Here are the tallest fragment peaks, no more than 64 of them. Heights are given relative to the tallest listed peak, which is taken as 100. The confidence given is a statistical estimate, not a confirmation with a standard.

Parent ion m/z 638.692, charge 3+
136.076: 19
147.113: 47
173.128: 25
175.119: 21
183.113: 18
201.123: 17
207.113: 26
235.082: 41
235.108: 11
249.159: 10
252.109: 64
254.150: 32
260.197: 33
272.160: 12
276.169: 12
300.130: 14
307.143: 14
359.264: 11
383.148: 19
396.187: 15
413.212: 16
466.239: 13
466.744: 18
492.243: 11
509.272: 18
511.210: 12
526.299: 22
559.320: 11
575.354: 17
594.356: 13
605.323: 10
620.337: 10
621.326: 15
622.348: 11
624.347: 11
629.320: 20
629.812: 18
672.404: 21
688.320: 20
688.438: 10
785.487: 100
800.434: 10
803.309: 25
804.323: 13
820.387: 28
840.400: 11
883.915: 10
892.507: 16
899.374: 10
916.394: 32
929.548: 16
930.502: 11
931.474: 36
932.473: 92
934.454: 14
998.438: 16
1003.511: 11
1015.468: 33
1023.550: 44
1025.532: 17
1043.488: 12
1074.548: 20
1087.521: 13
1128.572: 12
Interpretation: no peptide assigned

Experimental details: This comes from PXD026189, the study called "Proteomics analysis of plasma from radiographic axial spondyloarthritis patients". The analysed material came from Homo sapiens. The sample: material: depleted plasma; treatment: adalimumab; clinical group: axial spondyloarthritis, non-responder. Digestion was done with trypsin. MS/MS acquired on Q Exactive HF.